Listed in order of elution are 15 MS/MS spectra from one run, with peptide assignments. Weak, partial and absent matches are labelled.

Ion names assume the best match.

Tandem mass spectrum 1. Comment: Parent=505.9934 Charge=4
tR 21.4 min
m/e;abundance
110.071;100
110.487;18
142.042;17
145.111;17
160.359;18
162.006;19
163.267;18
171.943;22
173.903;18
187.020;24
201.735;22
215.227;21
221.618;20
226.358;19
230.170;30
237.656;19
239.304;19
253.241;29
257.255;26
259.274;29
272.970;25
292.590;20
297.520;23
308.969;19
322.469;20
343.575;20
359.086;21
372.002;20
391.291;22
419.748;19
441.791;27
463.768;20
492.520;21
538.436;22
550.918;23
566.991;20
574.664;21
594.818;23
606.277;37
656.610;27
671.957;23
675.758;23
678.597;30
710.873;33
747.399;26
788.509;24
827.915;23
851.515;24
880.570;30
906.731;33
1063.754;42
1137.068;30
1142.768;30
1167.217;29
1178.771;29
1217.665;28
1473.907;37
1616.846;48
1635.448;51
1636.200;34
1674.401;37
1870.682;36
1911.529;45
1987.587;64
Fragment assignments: 747.40 -> y4; 606.28 -> b3 +(tmt)-C(cam)TD; 110.07 -> immonium H; 230.17 -> tag ion
Putative IDs:
1. (tmt)-C(cam)TDHC(cam)TNRPNC(cam)K(tmt)	60%

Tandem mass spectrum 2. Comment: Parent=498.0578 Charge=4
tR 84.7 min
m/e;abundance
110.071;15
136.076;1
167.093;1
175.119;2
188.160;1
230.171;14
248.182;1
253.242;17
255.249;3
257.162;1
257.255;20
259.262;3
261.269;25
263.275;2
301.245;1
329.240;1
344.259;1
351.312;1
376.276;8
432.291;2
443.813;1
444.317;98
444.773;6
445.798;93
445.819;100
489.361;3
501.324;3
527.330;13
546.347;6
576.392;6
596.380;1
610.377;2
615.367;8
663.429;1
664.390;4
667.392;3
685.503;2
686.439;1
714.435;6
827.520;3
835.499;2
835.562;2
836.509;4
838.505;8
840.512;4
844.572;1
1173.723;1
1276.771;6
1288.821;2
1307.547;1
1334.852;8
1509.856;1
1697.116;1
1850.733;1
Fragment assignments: 376.28 -> y1 +K(tmt); 489.36 -> y2 +I; 576.39 -> y3 +S; 432.29 -> b3++ +(tmt)-K(tmt)IY; 546.35 -> b5++ +ID; 610.38 -> b6++ +Q; 1276.77 -> b7 +G; 110.07 -> immonium H; 136.08 -> immonium Y; 230.17 -> tag ion
Putative IDs:
1. (tmt)-K(tmt)IYIDQGHSIK(tmt)	90%
PTMs: a TMT 6/10/11-plex tag on the N-terminus, a TMT 6/10/11-plex tag on K1 and a TMT 6/10/11-plex tag on K11; Molecular formula: C83[13C]12H156N19[15N]3O23; Theoretical neutral mass: 1988.2027 Da; Matched intensity: 12%; Protein match: Uncharacterized protein (MGAL_10B040954, A0A8B6HK15); Residues: 113-123; Order taken from the database: K1-Y3, I4-D5

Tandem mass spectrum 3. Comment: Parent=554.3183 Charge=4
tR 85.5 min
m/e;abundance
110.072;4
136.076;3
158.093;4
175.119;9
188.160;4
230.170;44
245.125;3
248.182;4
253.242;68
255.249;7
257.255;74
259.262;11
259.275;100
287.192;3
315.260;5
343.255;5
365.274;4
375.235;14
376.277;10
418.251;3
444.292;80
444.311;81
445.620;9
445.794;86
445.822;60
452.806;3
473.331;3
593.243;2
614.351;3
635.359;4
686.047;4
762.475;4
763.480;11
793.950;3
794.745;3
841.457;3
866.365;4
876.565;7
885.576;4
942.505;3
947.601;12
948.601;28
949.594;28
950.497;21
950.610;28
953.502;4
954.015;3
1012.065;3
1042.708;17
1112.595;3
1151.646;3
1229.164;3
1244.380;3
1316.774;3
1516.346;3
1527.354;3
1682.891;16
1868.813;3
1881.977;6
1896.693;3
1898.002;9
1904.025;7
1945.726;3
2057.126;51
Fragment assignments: 175.12 -> y1 +R; 375.24 -> y3 +IS; 866.37 -> y7; 287.19 -> b1 +(tmt)-G; 452.81 -> b4++ +K(tmt)LF; 158.09 -> y1-NH3; 245.13 -> y2-NH3; 444.29 -> b4-NH3++; 1012.07 -> b12-NH3++; 230.17 -> tag ion
Putative IDs:
1. (tmt)-GK(tmt)LFSK(tmt)ESC(cam)DISR	90%
PTMs: a TMT 6/10/11-plex tag on the N-terminus, a TMT 6/10/11-plex tag on K2, a TMT 6/10/11-plex tag on K6 and carbamidomethylation on C9; Molecular formula: C88[13C]12H167N22[15N]3O28S; Theoretical neutral mass: 2213.2447 Da; Matched intensity: 16%; Protein match: NADP-dependent oxidoreductase domain-containing protein (MGAL_10B014845, A0A8B6GIM7); Residues: 53-65; Order taken from the database: K2-F4, S5-K6, E7-D10, I11-S12

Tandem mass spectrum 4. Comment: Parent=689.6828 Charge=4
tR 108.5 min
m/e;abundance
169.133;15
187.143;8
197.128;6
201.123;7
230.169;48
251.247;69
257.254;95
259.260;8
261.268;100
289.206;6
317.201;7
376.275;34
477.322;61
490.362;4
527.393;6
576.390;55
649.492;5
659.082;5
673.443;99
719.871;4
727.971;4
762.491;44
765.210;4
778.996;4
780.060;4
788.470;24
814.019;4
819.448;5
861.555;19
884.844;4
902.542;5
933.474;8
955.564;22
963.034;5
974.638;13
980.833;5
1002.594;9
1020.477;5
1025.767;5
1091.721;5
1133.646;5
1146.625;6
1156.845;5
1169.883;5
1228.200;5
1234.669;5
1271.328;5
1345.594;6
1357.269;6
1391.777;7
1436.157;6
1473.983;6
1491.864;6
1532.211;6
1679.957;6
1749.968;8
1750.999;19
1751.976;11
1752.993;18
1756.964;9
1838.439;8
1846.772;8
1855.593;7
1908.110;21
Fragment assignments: 376.28 -> y1 +K(tmt); 477.32 -> y2 +T; 576.39 -> y3 +V; 673.44 -> y4 +P; 788.47 -> y5 +D; 1002.59 -> y7 +TI; 727.97 -> b7++; 230.17 -> tag ion
Putative IDs:
1. (tmt)-K(tmt)AK(tmt)EPVNTVVTIDPVTK(tmt)	90%
PTMs: a TMT 6/10/11-plex tag on the N-terminus, a TMT 6/10/11-plex tag on K1, a TMT 6/10/11-plex tag on K3 and a TMT 6/10/11-plex tag on K17; Molecular formula: C114[13C]16H223N25[15N]4O34; Theoretical neutral mass: 2754.7030 Da; Matched intensity: 32%; Protein match: Peptidase S9 prolyl oligopeptidase catalytic domain-containing protein (MGAL_10B015436, A0A8B6CZV8); Residues: 185-201; Order taken from the database: K1-N7, T8-V10, T11-I12

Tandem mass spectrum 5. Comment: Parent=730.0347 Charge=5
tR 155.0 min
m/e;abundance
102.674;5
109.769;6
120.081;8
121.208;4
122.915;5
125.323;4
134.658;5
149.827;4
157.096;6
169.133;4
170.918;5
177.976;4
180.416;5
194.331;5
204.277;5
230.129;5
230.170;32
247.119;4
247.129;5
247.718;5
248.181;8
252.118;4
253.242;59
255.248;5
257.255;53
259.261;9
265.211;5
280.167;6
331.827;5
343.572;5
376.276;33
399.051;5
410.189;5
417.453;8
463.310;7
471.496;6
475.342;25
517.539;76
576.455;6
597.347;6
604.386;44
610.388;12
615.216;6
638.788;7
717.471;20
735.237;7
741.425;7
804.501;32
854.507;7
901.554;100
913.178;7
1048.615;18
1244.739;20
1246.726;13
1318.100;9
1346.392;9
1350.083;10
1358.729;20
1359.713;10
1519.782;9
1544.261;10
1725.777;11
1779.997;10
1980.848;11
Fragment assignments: 376.28 -> y1 +K(tmt); 475.34 -> y2 +V; 604.39 -> y3 +E; 717.47 -> y4 +I; 804.50 -> y5 +S; 901.55 -> y6 +P; 1048.62 -> y7 +F; 1244.74 -> y9 +PV; 1358.73 -> b10; 610.39 -> b3-NH3; 741.43 -> b4-NH3; 854.51 -> b5-NH3; 120.08 -> immonium F; 230.17 -> tag ion
Putative IDs:
1. (tmt)-RLQMLSGVEDSK(tmt)LEK(tmt)PVFPSIEVK(tmt)	90%
PTMs: a TMT 6/10/11-plex tag on the N-terminus, a TMT 6/10/11-plex tag on K12, a TMT 6/10/11-plex tag on K15 and a TMT 6/10/11-plex tag on K24; Molecular formula: C154[13C]16H285N35[15N]4O45S; Theoretical neutral mass: 3645.1351 Da; Matched intensity: 44%; Protein match: Poly [ADP-ribose] polymerase (MGAL_10B032600, A0A8B6CYA7); Residues: 1422-1445; Order taken from the database: R1-D10, S11-K15, P16-V17

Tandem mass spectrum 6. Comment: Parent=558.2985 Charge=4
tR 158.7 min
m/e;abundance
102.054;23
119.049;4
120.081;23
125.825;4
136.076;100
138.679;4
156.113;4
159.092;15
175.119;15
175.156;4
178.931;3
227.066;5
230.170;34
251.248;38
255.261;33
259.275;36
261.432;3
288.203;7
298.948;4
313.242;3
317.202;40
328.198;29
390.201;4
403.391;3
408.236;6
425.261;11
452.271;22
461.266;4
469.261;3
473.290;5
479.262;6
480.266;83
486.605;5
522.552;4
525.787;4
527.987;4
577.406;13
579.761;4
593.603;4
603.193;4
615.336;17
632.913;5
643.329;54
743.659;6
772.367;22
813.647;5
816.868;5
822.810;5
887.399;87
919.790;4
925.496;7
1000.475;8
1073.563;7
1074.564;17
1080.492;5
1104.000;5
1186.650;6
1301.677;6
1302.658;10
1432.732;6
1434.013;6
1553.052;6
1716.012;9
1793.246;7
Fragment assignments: 175.12 -> y1 +R; 288.20 -> y2 +I; 425.26 -> y3 +H; 317.20 -> b1 +(tmt)-S; 480.27 -> b2 +Y; 643.33 -> b3 +Y; 772.37 -> b4 +E; 887.40 -> b5 +D; 1000.48 -> b6 +L; 408.24 -> y3-NH3; 452.27 -> a2; 615.34 -> a3; 473.29 -> int DK(tmt); 102.05 -> immonium E; 120.08 -> immonium F; 136.08 -> immonium Y; 159.09 -> immonium W; 230.17 -> tag ion
Putative IDs:
1. (tmt)-SYYEDLFDK(tmt)WHIR	99%
PTMs: a TMT 6/10/11-plex tag on the N-terminus and a TMT 6/10/11-plex tag on K9; Molecular formula: C100[13C]8H154N22[15N]2O27; Theoretical neutral mass: 2229.1624 Da; Matched intensity: 61%; Order taken from the database: F7-W10

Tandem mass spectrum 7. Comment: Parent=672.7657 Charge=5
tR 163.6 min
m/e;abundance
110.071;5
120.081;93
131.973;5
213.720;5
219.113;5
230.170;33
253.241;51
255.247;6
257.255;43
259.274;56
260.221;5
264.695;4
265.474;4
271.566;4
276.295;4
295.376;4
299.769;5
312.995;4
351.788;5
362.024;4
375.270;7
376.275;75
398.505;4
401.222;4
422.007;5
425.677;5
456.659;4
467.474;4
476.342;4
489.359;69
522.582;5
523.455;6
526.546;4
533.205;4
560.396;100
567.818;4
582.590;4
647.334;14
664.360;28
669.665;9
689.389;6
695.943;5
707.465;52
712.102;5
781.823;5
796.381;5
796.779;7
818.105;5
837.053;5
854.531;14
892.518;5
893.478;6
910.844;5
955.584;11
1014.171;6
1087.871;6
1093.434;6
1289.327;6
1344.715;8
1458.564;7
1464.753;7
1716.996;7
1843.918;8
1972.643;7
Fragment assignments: 376.28 -> y1 +K(tmt); 489.36 -> y2 +L; 560.40 -> y3 +A; 707.47 -> y4 +F; 854.53 -> y5 +F; 955.58 -> y6 +T; 892.52 -> y11++; 664.36 -> b3 +(tmt)-YRD; 647.33 -> b3-NH3; 219.11 -> int FA; 120.08 -> immonium F; 230.17 -> tag ion
Putative IDs:
1. (tmt)-YRDPNERPGDFDNK(tmt)LETFFALK(tmt)	90%
PTMs: a TMT 6/10/11-plex tag on the N-terminus, a TMT 6/10/11-plex tag on K14 and a TMT 6/10/11-plex tag on K22; Molecular formula: C145[13C]12H238N35[15N]3O43; Theoretical neutral mass: 3358.7919 Da; Matched intensity: 55%; Protein match: Adenylate/nucleoside-diphosphate kinase (MGAL_10B006334, A0A8B6FU46); Residues: 1341-1362; Order taken from the database: Y1-D3, P4-F11, D12-E16

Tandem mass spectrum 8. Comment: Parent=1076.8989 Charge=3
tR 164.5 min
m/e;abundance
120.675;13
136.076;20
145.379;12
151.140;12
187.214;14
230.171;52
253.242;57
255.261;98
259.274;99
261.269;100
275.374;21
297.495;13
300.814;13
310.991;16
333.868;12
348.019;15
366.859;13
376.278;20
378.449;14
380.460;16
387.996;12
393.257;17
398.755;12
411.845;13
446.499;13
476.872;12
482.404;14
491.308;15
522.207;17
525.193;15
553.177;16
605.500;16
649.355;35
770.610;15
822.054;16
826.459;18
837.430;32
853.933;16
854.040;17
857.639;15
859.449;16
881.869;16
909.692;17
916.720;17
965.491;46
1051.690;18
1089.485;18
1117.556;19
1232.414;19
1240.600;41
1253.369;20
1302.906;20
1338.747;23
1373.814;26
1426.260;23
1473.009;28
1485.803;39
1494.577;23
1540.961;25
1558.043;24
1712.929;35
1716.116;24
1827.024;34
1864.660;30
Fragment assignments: 376.28 -> y1 +K(tmt); 491.31 -> y2 +D; 1338.75 -> y7; 1485.80 -> y8 +F; 1712.93 -> y11 +GAV; 649.36 -> b4; 837.43 -> b6 +ST; 965.49 -> b7 +Q; 1240.60 -> b10 +STS; 136.08 -> immonium Y; 230.17 -> tag ion
Putative IDs:
1. (tmt)-FQGSSTQSTSYIGAVFNFNK(tmt)DDK(tmt)	90%
PTMs: a TMT 6/10/11-plex tag on the N-terminus, a TMT 6/10/11-plex tag on K20 and a TMT 6/10/11-plex tag on K23; Molecular formula: C136[13C]12H225N32[15N]3O45; Theoretical neutral mass: 3227.6707 Da; Matched intensity: 23%; Protein match: Tumor necrosis factor ligand superfamily member 10 (MGAL_10B011385, A0A8B6DJQ5); Residues: 257-279; Order taken from the database: F1-S4, S5-T6, S8-S10, Y11-I12, G13-V15, N17-D21

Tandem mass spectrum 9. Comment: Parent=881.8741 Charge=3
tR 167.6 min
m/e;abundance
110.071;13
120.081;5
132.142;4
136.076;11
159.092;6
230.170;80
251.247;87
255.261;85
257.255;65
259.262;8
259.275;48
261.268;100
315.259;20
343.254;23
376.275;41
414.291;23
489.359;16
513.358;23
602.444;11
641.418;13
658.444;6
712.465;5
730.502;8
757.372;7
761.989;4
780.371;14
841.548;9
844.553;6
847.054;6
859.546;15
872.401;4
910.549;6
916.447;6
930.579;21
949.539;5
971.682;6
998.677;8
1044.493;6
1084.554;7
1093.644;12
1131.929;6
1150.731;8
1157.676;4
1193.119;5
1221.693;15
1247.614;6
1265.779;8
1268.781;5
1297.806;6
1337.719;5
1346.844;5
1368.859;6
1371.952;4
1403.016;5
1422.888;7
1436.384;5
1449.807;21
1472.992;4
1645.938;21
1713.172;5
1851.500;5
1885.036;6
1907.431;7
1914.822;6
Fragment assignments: 376.28 -> y1 +K(tmt); 489.36 -> y2 +I; 602.44 -> y3 +L; 730.50 -> y4 +Q; 859.55 -> y5 +E; 930.58 -> y6 +A; 1093.64 -> y7 +Y; 1221.69 -> y8 +Q; 1449.81 -> y10 +LD; 1645.94 -> y12 +PV; 343.25 -> b1 +(tmt)-I; 414.29 -> b2 +A; 513.36 -> b3 +V; 641.42 -> b4 +Q; 998.68 -> b5 +K(tmt); 315.26 -> a1; 136.08 -> immonium Y; 230.17 -> tag ion
Putative IDs:
1. (tmt)-IAVQK(tmt)PVLDQYAEQLIK(tmt)	99%
PTMs: a TMT 6/10/11-plex tag on the N-terminus, a TMT 6/10/11-plex tag on K5 and a TMT 6/10/11-plex tag on K17; Molecular formula: C114[13C]12H210N25[15N]3O32; Theoretical neutral mass: 2642.5980 Da; Matched intensity: 38%; Protein match: 2-oxoglutarate dehydrogenase, mitochondrial (MGAL_10B090584, A0A8B6D0A9); Residues: 505-521; Order taken from the database: P6-V7, L8-D9
Another precursor seems to contribute: (tmt)-GSEYNHSWNAVYIDDNWYLVDSHWATR, charge 4, m/z 882.66; its peaks: 757.37 -> y6; 780.37 -> b5; 872.40 -> y7; 1084.55 -> y9; 1247.61 -> y10

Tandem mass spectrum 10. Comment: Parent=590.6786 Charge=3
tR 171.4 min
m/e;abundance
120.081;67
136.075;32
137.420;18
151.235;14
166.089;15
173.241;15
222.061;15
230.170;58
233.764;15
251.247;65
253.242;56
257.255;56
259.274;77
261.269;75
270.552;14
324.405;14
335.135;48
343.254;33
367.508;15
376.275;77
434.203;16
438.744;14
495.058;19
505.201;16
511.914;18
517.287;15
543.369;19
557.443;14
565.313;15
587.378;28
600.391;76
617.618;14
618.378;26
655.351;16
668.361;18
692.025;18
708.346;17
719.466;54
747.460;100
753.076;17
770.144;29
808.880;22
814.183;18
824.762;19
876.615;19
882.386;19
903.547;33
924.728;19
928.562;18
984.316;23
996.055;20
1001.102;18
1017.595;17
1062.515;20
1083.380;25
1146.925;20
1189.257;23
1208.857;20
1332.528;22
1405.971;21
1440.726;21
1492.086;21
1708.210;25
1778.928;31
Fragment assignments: 376.28 -> y1 +K(tmt); 343.25 -> b1 +(tmt)-I; 543.37 -> b3 +LS; 600.39 -> b4 +G; 747.46 -> b5 +F; 903.55 -> b7 +VG; 1017.60 -> b8 +N; 719.47 -> a5; 335.14 -> int GNY; 434.20 -> int VGNY; 120.08 -> immonium F; 136.08 -> immonium Y; 230.17 -> tag ion
Putative IDs:
1. (tmt)-ILSGFVGNYVDK(tmt)	99%
PTMs: a TMT 6/10/11-plex tag on the N-terminus and a TMT 6/10/11-plex tag on K12; Molecular formula: C77[13C]8H134N16[15N]2O22; Theoretical neutral mass: 1769.0129 Da; Matched intensity: 34%; Protein match: Mitochondrial carrier (MGAL_10B090747, A0A8B6CZS1); Residues: 77-88; Order taken from the database: L2-S3, V6-G7, Y9-D11

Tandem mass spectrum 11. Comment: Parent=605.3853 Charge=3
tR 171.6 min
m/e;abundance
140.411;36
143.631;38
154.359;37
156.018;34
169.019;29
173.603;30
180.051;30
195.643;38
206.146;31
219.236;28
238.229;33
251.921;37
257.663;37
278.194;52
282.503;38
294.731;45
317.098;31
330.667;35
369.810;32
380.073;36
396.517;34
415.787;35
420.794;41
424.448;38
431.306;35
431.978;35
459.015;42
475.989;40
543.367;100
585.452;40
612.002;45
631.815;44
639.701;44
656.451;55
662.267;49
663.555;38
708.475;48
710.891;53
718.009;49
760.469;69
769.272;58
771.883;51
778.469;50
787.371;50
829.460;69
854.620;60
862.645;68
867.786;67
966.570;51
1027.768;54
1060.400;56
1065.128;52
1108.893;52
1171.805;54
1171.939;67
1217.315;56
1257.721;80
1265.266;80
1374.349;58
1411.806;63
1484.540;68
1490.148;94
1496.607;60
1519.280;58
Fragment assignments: 760.47 -> y5; 543.37 -> b3 +(tmt)-TLV; 656.45 -> b4 +I
Putative IDs:
1. (tmt)-TLVITSLPGDVIK(tmt)	90%
PTMs: a TMT 6/10/11-plex tag on the N-terminus and a TMT 6/10/11-plex tag on K13; Molecular formula: C78[13C]8H150N16[15N]2O23; Theoretical neutral mass: 1813.1330 Da; Matched intensity: 7%; Protein match: DnaJ homolog subfamily A member 1 (MGAL_10B072769, A0A8B6BTV6); Residues: 284-296; Order taken from the database: T1-V3, T5-P8, G9-K13

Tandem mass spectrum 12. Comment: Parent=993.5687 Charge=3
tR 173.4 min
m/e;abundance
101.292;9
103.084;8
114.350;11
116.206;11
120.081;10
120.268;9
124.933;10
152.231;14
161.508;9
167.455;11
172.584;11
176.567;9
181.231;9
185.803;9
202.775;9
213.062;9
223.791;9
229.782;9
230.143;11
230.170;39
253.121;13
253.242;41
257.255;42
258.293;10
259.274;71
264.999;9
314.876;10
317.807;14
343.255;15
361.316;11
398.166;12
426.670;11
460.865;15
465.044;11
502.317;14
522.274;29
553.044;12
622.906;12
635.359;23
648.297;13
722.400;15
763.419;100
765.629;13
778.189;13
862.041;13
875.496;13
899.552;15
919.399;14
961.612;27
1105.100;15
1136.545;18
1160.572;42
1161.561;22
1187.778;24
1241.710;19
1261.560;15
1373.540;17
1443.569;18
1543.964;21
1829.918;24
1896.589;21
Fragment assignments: 961.61 -> y4; 1187.78 -> y6 +LI; 522.27 -> b2 +(tmt)-YE; 635.36 -> b3 +I; 763.42 -> b4 +Q; 1160.57 -> b8; 398.17 -> int PAND; 120.08 -> immonium F; 230.17 -> tag ion
Putative IDs:
1. (tmt)-YEIQPANDINFGSLLINNK(tmt)K(tmt)	90%
PTMs: a TMT 6/10/11-plex tag on the N-terminus, a TMT 6/10/11-plex tag on K19 and a TMT 6/10/11-plex tag on K20; Molecular formula: C127[13C]12H223N30[15N]3O38; Theoretical neutral mass: 2977.6845 Da; Matched intensity: 28%; Order taken from the database: Y1-E2, P5-D8, I9-L14, N17-K20

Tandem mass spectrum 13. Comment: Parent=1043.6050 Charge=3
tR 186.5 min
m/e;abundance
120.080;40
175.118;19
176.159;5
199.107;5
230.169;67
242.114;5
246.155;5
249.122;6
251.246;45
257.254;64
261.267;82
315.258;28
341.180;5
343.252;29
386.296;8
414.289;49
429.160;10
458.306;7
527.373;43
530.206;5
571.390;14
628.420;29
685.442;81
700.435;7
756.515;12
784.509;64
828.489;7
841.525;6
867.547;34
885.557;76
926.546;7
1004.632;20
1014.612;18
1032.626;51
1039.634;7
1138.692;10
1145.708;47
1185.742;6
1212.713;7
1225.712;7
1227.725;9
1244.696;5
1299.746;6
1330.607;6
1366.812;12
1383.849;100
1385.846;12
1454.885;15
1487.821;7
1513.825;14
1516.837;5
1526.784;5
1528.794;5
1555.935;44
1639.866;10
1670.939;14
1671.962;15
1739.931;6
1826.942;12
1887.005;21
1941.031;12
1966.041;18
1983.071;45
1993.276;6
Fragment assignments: 175.12 -> y1 +R; 246.16 -> y2 +A; 458.31 -> y4 +LV; 571.39 -> y5 +L; 700.44 -> y6 +E; 828.49 -> y7 +Q; 1185.74 -> y8 +K(tmt); 1383.85 -> y10 +PT; 1454.89 -> y11 +A; 1555.94 -> y12 +T; 343.25 -> b1 +(tmt)-I; 414.29 -> b2 +A; 527.37 -> b3 +L; 628.42 -> b4 +T; 685.44 -> b5 +G; 784.51 -> b6 +V; 885.56 -> b7 +T; 1032.63 -> b8 +F; 1145.71 -> b9 +L; 1366.81 -> y10-NH3; 867.55 -> b7-H2O; 1014.61 -> b8-H2O; 315.26 -> a1; 386.30 -> a2; 756.52 -> a6; 1004.63 -> a8; 199.11 -> int PT; 249.12 -> int TF; 429.16 -> int PTDD; 530.21 -> int PTDDT; 926.55 -> int PTK(tmt)QEL; 120.08 -> immonium F; 230.17 -> tag ion
Putative IDs:
1. (tmt)-IALTGVTFLPTDDTAPTK(tmt)QELLVAR	99%
PTMs: a TMT 6/10/11-plex tag on the N-terminus and a TMT 6/10/11-plex tag on K18; Molecular formula: C136[13C]8H240N32[15N]2O42; Theoretical neutral mass: 3127.7898 Da; Matched intensity: 67%; Protein match: 26S proteasome non-ATPase regulatory subunit 8 (MGAL_10B056251, A0A8B6CYZ6); Residues: 37-61; Order taken from the database: P10-D13, P16-T17, L22-V23

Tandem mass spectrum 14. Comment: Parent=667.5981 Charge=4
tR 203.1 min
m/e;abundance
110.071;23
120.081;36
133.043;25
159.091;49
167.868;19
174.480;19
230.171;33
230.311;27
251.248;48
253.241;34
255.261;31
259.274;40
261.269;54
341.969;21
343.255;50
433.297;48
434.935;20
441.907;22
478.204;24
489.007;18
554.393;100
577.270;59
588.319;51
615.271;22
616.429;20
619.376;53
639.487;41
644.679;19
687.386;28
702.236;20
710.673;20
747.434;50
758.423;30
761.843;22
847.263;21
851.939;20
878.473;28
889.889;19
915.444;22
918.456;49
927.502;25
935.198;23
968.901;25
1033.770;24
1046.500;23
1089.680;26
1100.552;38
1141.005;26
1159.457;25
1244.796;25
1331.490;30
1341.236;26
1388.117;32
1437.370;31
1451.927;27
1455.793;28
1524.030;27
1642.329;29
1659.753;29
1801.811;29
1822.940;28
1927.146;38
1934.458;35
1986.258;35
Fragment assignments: 433.30 -> y2 +GK(tmt); 619.38 -> y3 +W; 747.43 -> y5 +GA; 878.47 -> y6 +M; 588.32 -> b4; 687.39 -> b5 +V; 758.42 -> b6 +A; 918.46 -> b7 +C(cam); 1100.55 -> b9-H2O; 120.08 -> immonium F; 133.04 -> immonium C(cam); 159.09 -> immonium W; 230.17 -> tag ion
Putative IDs:
1. (tmt)-GVDSVAC(cam)ISVNDPFVMGAWGK(tmt)	90%
PTMs: a TMT 6/10/11-plex tag on the N-terminus, carbamidomethylation on C7 and a TMT 6/10/11-plex tag on K21; Molecular formula: C113[13C]8H189N27[15N]2O34S2; Theoretical neutral mass: 2666.3602 Da; Matched intensity: 26%; Protein match: Peroxiredoxin-5 (MGAL_10B088510, A0A8B6GKK6); Residues: 97-117; Order taken from the database: G1-S4, I8-V15, G17-A18, G20-K21

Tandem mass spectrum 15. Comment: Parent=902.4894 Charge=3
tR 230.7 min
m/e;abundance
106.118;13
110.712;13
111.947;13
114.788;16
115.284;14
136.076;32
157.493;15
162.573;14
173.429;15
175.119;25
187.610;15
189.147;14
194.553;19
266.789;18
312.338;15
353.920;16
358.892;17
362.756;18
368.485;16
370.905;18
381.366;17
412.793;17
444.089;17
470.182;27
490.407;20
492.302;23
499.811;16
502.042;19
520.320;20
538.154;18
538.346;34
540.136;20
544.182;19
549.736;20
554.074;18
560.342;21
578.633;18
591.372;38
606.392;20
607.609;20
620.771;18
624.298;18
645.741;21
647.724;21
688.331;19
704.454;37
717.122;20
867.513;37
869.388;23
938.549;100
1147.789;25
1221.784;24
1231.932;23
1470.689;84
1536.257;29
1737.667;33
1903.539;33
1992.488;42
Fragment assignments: 175.12 -> y1 +R; 538.35 -> y4 +LIH; 1470.69 -> y12; 492.30 -> b2 +(tmt)-YV; 591.37 -> b3 +V; 704.45 -> b4 +L; 867.51 -> b5 +Y; 938.55 -> b6 +A; 136.08 -> immonium Y
Putative IDs:
1. (tmt)-YVVLYAILAPFDNEQSDLIHR	90%
PTMs: a TMT 6/10/11-plex tag on the N-terminus; Molecular formula: C123[13C]4H194N29[15N]O35; Theoretical neutral mass: 2704.4427 Da; Matched intensity: 30%; Protein match: 26S proteasome regulatory subunit N5 (MGAL_10B047561, A0A8B6H6R5); Residues: 193-213; Order taken from the database: Y1-V2, I7-A9, P10-D17, L18-H20

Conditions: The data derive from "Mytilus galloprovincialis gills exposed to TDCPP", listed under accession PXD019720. Sample: Mytilus galloprovincialis. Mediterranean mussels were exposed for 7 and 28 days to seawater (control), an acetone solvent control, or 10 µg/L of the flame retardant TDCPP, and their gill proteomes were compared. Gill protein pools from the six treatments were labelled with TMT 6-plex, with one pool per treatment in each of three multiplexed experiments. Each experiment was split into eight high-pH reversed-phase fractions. Sample conditions: run type: fraction series; material: gills; mixed conditions: control, solvent control (acetone) and TDCPP 10 µg/L at 7 and 28 days; extract: high pH reversed-phase peptide fraction; fraction: fraction 7. The protease used was trypsin. These spectra were measured on LTQ Orbitrap Elite.